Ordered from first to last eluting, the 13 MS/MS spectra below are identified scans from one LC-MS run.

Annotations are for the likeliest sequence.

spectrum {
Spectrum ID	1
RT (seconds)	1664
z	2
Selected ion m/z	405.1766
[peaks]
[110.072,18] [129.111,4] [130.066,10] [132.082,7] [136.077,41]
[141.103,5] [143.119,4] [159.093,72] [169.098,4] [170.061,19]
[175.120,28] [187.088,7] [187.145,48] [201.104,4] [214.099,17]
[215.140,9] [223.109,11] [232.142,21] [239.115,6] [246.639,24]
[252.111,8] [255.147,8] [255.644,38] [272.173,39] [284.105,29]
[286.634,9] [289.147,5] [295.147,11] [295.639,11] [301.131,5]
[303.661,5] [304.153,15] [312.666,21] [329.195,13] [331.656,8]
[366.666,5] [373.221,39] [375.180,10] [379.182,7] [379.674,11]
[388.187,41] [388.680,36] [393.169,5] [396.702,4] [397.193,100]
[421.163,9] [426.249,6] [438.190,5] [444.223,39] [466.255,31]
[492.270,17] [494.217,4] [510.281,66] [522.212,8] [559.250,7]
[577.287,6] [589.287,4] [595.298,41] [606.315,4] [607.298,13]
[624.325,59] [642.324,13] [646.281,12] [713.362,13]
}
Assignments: 136.077 (Y immonium); 444.223 (y4+); 175.120 (y1+); 232.142 (y2+); 214.099 (y4-NH3++); 646.281 (y6+); 223.109 (a2+); 559.250 (y5+)
Proposed sequence: YSDPDGR 0.90
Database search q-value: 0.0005

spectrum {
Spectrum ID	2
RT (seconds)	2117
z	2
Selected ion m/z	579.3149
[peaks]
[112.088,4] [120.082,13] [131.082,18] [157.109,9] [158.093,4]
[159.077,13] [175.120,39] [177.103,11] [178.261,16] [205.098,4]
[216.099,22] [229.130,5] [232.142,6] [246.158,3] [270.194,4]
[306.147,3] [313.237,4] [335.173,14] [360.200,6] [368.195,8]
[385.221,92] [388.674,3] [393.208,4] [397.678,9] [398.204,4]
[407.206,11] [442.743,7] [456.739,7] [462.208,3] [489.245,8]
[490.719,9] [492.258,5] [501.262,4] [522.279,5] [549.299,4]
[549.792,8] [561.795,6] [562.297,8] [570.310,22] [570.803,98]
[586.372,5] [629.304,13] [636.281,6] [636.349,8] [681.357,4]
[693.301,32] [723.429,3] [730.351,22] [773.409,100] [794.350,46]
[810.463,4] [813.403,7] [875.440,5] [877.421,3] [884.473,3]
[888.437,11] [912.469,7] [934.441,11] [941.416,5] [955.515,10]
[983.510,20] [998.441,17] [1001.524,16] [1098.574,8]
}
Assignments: 773.409 (y7+); 570.803 (precursor-NH3++); 385.221 (b3+); 175.120 (y1+); 570.310 (precursor-H2O++); 983.510 (b9+); 1001.524 (y9+); 120.082 (F immonium); 407.206 (b7++); 888.437 (y8+); 955.515 (a9+); 157.109 (y1-H2O+); 636.349 (y6+); 368.195 (b3-NH3+); 562.297 (y5-NH3+); 813.403 (b7+); 912.469 (b8+); 456.739 (b8++); 229.130 (y2-NH3+); 492.258 (b9++); 522.279 (b4+); 158.093 (y1-NH3+); 501.262 (y9++); 270.194 (b2+); 398.204 (b7-H2O++); 112.088 (R-NH3 immonium); 884.473 (a8+); 246.158 (y2+)
Proposed sequence: RIDHGSFVAR 0.99
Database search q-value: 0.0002
Another precursor seems to contribute: SAGFTGM[Oxidation]EQGR (2+, m/z 578.76): 159.077 (b2+); 216.099 (b3+); 232.142 (y2+); 360.200 (y3+); 489.245 (y4+); 636.281 (y5+); 693.301 (y6+); 794.350 (y7+); 941.416 (y8+); 998.441 (y9+)

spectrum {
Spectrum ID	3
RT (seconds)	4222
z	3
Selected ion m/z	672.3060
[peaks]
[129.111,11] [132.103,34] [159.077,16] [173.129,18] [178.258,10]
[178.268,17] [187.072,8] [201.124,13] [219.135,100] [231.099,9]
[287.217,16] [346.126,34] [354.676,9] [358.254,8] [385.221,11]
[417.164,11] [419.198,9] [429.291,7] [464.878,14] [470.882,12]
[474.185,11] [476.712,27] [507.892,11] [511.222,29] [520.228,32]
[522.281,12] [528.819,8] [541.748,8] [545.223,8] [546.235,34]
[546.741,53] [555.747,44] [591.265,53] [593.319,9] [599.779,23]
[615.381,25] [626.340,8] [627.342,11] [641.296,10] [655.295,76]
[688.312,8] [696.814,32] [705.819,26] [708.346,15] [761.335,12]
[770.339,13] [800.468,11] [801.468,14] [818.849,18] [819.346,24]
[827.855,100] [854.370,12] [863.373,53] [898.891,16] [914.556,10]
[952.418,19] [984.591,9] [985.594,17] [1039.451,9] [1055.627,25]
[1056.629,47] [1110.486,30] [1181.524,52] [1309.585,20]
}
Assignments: 219.135 (y2+); 827.855 (b15++); 655.295 (b12++); 591.265 (b11++); 546.741 (b10-H2O++); 863.373 (b16++); 1181.524 (b11+); 555.747 (b10++); 132.103 (y1+); 346.126 (TED internal); 696.814 (b13-H2O++); 520.228 (b9++); 1110.486 (b10+); 511.222 (b9-H2O++); 476.712 (b8++); 705.819 (b13++); 819.346 (b15-NH3++); 1309.585 (b12+); 952.418 (b8+); 818.849 (b15-H2O++); 159.077 (SA internal); 898.891 (b17++); 708.346 (b6+); 770.339 (b14++); 201.124 (y2-H2O+); 854.370 (b16-H2O++); 522.281 (b4+); 761.335 (b14-H2O++); 385.221 (b3+); 417.164 (TEDA internal); 474.185 (QTED internal); 1039.451 (b9+); 593.319 (b5+); 231.099 (TE internal); 354.676 (b6++); 419.198 (b7++); 187.072 (AD internal); 688.312 (y7-H2O+)
Proposed sequence: RLDHADEDSAAQTEDAASL 0.99
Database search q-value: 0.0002

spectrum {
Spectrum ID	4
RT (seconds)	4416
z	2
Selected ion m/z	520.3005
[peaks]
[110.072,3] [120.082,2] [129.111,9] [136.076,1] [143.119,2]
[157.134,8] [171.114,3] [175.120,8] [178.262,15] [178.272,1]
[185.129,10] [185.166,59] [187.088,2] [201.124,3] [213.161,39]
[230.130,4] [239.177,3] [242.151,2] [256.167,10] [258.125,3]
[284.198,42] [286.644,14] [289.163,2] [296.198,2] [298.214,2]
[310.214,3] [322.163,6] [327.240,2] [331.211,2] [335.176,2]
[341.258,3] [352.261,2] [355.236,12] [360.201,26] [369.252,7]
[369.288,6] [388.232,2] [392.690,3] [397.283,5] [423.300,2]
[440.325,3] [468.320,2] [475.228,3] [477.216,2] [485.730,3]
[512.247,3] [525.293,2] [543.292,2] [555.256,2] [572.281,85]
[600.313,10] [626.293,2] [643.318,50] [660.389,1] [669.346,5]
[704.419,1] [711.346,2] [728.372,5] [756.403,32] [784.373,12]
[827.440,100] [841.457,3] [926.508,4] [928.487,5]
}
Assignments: 827.440 (y9+); 572.281 (y6+); 185.166 (a2+); 643.318 (y7+); 284.198 (b3+); 213.161 (b2+); 756.403 (y8+); 360.201 (y4+); 286.644 (y6++); 355.236 (VALA internal); 185.129 (AL internal); 256.167 (ALA internal); 157.134 (AL-CO internal); 175.120 (y1+); 322.163 (y7++); 369.288 (a4+); 397.283 (b4+); 926.508 (y10+); 475.228 (y5+); 440.325 (a5+); 171.114 (VA internal); 555.256 (y6-NH3+); 289.163 (y3+); 468.320 (b5+); 626.293 (y7-NH3+); 143.119 (VA-CO internal)
Proposed sequence: LVALAPDAGGR 0.99
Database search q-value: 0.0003
Another precursor seems to contribute: ISLQGPDGVR (2+, m/z 521.29): 201.124 (b2+); 331.211 (y3+); 543.292 (y5+); 600.313 (y6+); 728.372 (y7+); 841.457 (y8+); 928.487 (y9+)

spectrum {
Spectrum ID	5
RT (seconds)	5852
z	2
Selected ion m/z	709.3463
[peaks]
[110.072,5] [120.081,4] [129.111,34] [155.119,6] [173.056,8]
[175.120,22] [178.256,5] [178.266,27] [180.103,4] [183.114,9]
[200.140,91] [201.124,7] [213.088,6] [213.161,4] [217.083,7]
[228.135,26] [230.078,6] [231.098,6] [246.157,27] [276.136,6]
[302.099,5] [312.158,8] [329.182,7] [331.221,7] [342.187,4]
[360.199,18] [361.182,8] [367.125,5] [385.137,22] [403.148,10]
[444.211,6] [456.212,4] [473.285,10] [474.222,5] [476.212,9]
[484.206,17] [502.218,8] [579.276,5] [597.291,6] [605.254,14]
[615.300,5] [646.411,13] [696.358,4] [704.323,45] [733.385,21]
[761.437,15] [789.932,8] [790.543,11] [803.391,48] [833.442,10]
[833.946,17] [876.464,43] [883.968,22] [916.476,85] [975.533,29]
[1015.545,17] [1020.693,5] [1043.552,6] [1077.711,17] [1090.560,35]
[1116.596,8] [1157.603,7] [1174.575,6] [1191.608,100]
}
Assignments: 916.476 (y8+); 803.391 (y7+); 704.323 (y6+); 246.157 (y2+); 175.120 (y1+); 385.137 (b4-H2O+); 484.206 (b5-H2O+); 1015.545 (y9+); 605.254 (y5+); 403.148 (b4+); 476.212 (y4+); 1116.596 (y10+); 361.182 (y3+); 173.056 (b2+); 502.218 (b5+); 597.291 (b6-H2O+); 474.222 (a5+); 615.300 (b6+); 302.099 (b3+); 696.358 (b7-H2O+)
Proposed sequence: GDETVLVVEDDAR 0.99
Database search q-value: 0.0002

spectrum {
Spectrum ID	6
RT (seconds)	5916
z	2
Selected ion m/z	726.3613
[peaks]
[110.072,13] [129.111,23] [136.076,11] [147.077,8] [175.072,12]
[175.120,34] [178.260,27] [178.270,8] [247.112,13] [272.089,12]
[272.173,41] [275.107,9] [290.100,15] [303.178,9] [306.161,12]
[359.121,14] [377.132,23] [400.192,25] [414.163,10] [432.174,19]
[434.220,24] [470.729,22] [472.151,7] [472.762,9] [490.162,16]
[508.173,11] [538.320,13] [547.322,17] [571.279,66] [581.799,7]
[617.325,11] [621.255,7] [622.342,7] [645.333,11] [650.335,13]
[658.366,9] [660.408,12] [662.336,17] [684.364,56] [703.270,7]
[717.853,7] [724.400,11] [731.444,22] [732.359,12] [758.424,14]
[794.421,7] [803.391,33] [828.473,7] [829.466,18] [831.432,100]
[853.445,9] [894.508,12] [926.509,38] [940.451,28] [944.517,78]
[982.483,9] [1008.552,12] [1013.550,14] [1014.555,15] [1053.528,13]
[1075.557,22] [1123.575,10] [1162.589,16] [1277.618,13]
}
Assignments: 175.120 (y1+); 731.444 (y7+); 547.322 (y5+); 1277.618 (b12+); 660.408 (y6+); 894.508 (y8+); 1008.552 (y9+); 136.076 (Y immonium); 1123.575 (y10+); 717.853 (precursor-NH3++); 703.270 (b6-H2O+)
Proposed sequence: EAQDNYAIASLTR 0.90
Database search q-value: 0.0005

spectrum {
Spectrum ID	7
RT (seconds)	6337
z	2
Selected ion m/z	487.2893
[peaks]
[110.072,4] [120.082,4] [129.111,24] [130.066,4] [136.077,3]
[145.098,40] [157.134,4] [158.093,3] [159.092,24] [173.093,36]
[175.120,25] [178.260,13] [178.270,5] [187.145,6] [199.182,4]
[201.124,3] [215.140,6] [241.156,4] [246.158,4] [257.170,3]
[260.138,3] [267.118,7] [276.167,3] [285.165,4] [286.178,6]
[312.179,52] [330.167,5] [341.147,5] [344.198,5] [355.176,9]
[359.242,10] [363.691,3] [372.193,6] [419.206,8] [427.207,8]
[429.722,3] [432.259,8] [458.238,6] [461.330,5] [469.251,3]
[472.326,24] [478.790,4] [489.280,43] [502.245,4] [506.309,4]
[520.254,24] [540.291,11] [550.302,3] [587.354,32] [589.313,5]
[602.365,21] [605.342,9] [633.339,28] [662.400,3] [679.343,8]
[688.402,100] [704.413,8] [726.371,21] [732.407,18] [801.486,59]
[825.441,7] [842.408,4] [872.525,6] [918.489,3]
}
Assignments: 688.402 (y6+); 801.486 (y7+); 145.098 (a2+); 173.093 (b2+); 587.354 (y5+); 175.120 (y1+); 472.326 (y4+); 359.242 (y3+); 872.525 (y8+); 215.140 (IT internal); 286.178 (b3+); 187.145 (IT-CO internal); 330.167 (ITD internal); 246.158 (y2+); 158.093 (y1-NH3+)
Proposed sequence: TAITDIIAR 0.99
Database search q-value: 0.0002

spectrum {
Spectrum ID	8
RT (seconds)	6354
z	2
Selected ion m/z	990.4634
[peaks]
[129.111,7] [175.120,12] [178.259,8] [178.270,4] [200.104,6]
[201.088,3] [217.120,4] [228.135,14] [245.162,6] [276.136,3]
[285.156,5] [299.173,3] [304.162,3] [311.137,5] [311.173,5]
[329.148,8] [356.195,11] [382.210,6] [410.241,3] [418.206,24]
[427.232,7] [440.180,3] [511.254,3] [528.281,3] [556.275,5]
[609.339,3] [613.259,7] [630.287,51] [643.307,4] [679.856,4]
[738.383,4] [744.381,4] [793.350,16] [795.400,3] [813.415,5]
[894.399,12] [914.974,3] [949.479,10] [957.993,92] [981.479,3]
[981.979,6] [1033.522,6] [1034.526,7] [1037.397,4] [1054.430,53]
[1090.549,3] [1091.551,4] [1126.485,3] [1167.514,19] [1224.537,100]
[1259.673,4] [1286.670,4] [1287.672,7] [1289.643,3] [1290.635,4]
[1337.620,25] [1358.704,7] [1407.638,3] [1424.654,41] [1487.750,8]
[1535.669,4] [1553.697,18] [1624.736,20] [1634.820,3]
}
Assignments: 1224.537 (y10+); 1054.430 (y8+); 630.287 (y5+); 1424.654 (y12+); 1337.620 (y11+); 418.206 (y3+); 1624.736 (y14+); 1167.514 (y9+); 1553.697 (y13+); 793.350 (y6+); 228.135 (b3+); 894.399 (y7+); 175.120 (y1+); 356.195 (b4+); 329.148 (QAE internal); 613.259 (y5-NH3+); 427.232 (b5+); 200.104 (QA internal); 556.275 (b6+); 285.156 (GVQ internal); 311.137 (QAE-H2O internal); 813.415 (b9+); 643.307 (b7+); 1037.397 (y8-NH3+); 738.383 (b8-H2O+); 299.173 (VQA internal); 201.088 (AE internal); 795.400 (b9-H2O+); 1407.638 (y12-NH3+); 304.162 (y2+); 528.281 (a6+)
Proposed sequence: AGVQAESLGIC[Carbamidomethyl]TYPDNER 0.99
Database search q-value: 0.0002

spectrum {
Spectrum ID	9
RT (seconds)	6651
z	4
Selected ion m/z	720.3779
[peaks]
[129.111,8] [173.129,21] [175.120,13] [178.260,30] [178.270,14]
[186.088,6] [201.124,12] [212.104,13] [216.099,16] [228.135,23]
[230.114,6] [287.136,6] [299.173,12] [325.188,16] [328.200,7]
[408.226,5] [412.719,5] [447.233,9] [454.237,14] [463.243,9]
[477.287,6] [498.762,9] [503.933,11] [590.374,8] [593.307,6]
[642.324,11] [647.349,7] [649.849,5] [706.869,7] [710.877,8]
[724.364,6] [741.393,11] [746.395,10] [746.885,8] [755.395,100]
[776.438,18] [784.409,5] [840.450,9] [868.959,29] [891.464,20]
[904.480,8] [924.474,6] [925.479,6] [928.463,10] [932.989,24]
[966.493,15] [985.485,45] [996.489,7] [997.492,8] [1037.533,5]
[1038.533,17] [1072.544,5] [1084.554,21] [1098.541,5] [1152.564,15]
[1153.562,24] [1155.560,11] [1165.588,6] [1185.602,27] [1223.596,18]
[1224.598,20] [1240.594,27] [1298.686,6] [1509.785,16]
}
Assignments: 755.395 (y15++); 985.485 (y10+); 868.959 (y18++); 1185.602 (y12+); 932.989 (y20++); 228.135 (b2+); 1084.554 (y11+); 173.129 (VT-CO internal); 1509.785 (y15+); 325.188 (LPN internal); 212.104 (PN internal); 175.120 (y1+); 201.124 (VT internal); 299.173 (b3+); 642.324 (b7+); 503.933 (y15+++); 741.393 (b8+); 928.463 (y9+); 746.395 (y24+++); 840.450 (y17++); 447.233 (y4+); 997.492 (b11-NH3+); 904.480 (y19++); 746.885 (y15-NH3++); 706.869 (y14++); 647.349 (y6+); 925.479 (b10-H2O+); 593.307 (y12++); 924.474 (y20-NH3++); 230.114 (AAS internal); 186.088 (NA internal); 1298.686 (y13+); 724.364 (b8-NH3+); 649.849 (y13++); 784.409 (y7+)
Proposed sequence: INAASANVTTAGAGGLPNLTVGGSHTVSGQR 0.99
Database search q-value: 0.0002

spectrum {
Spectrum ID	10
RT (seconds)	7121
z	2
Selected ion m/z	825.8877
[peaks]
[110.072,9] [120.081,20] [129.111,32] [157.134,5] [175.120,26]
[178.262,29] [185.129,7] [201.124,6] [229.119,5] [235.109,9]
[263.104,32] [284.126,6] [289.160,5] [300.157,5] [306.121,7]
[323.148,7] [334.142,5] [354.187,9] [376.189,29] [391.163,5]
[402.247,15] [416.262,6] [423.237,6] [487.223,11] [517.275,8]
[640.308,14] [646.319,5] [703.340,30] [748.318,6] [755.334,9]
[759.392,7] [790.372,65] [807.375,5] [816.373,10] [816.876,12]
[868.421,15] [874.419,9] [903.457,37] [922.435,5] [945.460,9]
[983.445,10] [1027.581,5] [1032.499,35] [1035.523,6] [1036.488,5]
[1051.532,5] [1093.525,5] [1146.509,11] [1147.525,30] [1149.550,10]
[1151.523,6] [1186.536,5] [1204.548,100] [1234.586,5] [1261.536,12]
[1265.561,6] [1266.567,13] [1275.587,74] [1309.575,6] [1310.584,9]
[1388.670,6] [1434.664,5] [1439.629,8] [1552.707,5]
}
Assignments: 1204.548 (y11+); 1275.587 (y12+); 790.372 (y7+); 903.457 (y8+); 1032.499 (y9+); 263.104 (b2+); 703.340 (y6+); 1147.525 (y10+); 376.189 (b3+); 175.120 (y1+); 120.081 (F immonium); 402.247 (y3+); 816.876 (precursor-H2O++); 235.109 (a2+); 517.275 (y4+); 185.129 (IA internal); 1388.670 (y13+); 748.318 (b7+); 201.124 (LS internal); 1186.536 (y11-H2O+); 300.157 (DIA internal); 646.319 (y5+); 157.134 (IA-CO internal); 229.119 (DI internal)
Proposed sequence: FDIAGDELSGEDQVR 0.99
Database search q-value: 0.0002
Another precursor seems to contribute: QGHMPADIALEC[Carbamidomethyl]GFADQAHFTR (3+, m/z 824.71): 323.148 (b3+); 423.237 (y3+); 759.392 (y6+); 874.419 (y7+); 945.460 (y8+); 1149.550 (y10+); 1309.575 (y11+)

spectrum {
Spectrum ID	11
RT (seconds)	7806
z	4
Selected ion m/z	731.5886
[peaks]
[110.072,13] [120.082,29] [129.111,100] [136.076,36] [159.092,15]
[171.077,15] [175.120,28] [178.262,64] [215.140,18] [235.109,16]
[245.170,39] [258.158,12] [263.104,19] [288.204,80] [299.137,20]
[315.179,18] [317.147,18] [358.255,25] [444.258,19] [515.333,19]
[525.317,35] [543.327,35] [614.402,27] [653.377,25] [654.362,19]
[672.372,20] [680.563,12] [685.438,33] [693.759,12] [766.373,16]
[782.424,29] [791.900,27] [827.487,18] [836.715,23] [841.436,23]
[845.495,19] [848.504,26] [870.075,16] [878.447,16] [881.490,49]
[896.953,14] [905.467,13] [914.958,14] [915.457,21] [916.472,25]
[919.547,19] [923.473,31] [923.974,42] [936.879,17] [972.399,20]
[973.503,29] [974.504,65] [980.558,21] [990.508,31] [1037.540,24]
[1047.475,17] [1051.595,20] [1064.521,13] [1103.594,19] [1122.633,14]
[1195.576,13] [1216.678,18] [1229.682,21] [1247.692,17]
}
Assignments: 288.204 (y2+); 881.490 (y7+); 136.076 (Y immonium); 782.424 (y6+); 175.120 (y1+); 653.377 (y5+); 836.715 (y23+++); 980.558 (y8+); 1051.595 (y9+); 972.399 (b19++); 299.137 (b3-H2O+); 317.147 (b3+); 936.879 (b18++); 171.077 (b2-H2O+); 1122.633 (y10+); 110.072 (H immonium)
Proposed sequence: STQVADGHDM[Oxidation]DHYAADAAAVVEHLDLR 0.90
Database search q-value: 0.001

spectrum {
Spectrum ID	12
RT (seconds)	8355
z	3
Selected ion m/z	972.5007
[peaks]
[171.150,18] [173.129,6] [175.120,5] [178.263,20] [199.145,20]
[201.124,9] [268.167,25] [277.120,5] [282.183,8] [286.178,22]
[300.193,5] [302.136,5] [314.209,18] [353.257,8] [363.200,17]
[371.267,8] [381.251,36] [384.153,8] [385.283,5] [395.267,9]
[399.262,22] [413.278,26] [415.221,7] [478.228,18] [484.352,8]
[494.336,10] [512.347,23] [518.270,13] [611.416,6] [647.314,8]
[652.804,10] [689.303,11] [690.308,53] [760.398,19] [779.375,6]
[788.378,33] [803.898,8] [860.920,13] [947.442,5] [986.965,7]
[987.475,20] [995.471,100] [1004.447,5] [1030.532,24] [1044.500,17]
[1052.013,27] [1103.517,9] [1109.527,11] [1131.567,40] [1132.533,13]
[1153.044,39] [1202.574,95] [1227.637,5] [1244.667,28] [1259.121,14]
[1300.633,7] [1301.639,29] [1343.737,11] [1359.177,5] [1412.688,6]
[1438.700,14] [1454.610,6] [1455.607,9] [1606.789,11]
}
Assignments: 995.471 (y20++); 1202.574 (y12+); 690.308 (y6+); 1153.044 (y23++); 381.251 (b4-H2O+); 1301.639 (y13+); 1052.013 (y21++); 413.278 (VSLI internal); 268.167 (b3-H2O+); 512.347 (b5+); 286.178 (b3+); 399.262 (b4+); 987.475 (y9+); 199.145 (b2+); 171.150 (a2+); 314.209 (SLI internal); 478.228 (y4+); 1044.500 (y10+); 363.200 (y3+); 1438.700 (y14+); 1259.121 (y25++); 860.920 (y17++); 1606.789 (y16+); 1109.527 (y22++); 494.336 (b5-H2O+); 201.124 (SL internal); 371.267 (a4+); 803.898 (y16++); 484.352 (a5+); 384.153 (PGDN internal); 282.183 (VSL-H2O internal); 415.221 (IVSD internal); 986.965 (y20-NH3++); 173.129 (SL-CO internal); 611.416 (b6+); 300.193 (VSL internal); 1359.177 (y27++); 175.120 (y1+); 302.136 (VSD internal)
Proposed sequence: VVSLIVSDIPGDNPAHVASGPTVPDDSTR 0.99
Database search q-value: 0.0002

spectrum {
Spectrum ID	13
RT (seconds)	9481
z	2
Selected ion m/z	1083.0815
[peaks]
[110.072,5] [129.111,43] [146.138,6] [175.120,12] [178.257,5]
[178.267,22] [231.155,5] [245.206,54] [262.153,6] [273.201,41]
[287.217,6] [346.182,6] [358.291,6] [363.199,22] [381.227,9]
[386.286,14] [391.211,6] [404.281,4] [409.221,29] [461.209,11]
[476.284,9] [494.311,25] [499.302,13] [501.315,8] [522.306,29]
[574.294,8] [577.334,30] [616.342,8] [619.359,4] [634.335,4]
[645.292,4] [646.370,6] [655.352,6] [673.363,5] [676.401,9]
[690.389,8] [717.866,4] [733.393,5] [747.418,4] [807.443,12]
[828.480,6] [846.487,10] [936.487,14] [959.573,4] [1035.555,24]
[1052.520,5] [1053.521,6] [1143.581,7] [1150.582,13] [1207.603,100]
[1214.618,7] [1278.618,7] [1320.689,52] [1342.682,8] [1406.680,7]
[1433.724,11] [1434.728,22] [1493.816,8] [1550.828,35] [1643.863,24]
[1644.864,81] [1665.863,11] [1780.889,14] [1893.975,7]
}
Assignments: 409.221 (b4+); 522.306 (b5+); 494.311 (a5+); 1643.863 (y15+); 175.120 (y1+); 1433.724 (y13+); 381.227 (a4+); 391.211 (b4-H2O+); 1053.521 (y9+ iso1); 110.072 (H immonium); 1052.520 (y9+); 619.359 (b6+)
Proposed sequence: LGTHIPLPGLNPEAYAQAFR 0.90
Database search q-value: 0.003

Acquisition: Material from Rhizobium etli CFN 42 was analysed. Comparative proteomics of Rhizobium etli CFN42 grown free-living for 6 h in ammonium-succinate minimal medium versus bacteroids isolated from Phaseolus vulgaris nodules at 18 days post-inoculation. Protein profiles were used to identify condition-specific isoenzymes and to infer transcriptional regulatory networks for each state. Conditions of this sample: strain: CFN42; material: bacteroids from root nodules; setting: symbiosis with Phaseolus vulgaris; time: 18 days post-inoculation. The enzyme used for digestion was trypsin. Instrument: LTQ, HCD.